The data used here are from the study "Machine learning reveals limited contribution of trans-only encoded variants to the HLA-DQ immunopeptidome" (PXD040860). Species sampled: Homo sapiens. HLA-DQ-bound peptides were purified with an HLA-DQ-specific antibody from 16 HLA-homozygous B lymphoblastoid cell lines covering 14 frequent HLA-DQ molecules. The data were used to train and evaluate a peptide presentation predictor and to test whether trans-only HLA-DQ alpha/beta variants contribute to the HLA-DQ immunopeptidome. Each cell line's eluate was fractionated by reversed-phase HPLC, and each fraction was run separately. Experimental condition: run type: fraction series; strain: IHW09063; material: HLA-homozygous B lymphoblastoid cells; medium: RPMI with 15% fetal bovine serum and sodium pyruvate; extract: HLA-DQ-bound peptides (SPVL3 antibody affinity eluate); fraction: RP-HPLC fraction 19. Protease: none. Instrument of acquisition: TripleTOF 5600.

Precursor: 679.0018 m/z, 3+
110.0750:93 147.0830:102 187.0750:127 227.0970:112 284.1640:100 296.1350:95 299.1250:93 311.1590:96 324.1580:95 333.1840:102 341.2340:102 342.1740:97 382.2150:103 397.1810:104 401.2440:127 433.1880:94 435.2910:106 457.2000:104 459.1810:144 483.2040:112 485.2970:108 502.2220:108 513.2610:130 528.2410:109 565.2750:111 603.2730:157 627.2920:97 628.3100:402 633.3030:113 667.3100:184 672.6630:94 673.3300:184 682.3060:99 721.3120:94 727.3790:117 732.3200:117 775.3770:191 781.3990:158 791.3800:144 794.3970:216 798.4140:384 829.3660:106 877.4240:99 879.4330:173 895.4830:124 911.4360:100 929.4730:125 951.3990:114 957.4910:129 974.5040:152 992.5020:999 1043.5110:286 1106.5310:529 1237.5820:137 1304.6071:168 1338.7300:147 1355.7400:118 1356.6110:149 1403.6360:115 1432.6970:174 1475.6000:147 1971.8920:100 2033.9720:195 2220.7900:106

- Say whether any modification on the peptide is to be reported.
  No, there is none to report.

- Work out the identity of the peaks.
  y3 333.18
y7 794.40
y8 895.48
y9 992.50
y10 1106.53
y11 1237.58
b2 187.08
b6 628.31
b7 727.38
b8 798.41
b9 929.47
b10 1043.51
y8-H2O 877.42
y9-H2O 974.50
b5-NH3 483.20
b8-NH3 781.40
b9-H2O 911.44
b10-H2O(2+) 513.26
p-NH3(3+) 673.33
int(NQV) 342.17

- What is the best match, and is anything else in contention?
  DAAKNQVAMNPTNTVFDAK
ID confidence: almost certain, 99%

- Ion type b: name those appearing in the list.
  b2, b6, b7, b8, b9 and b10.

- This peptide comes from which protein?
  Heat shock cognate 71 kDa protein (HSPA8, P11142), residues 53 to 71.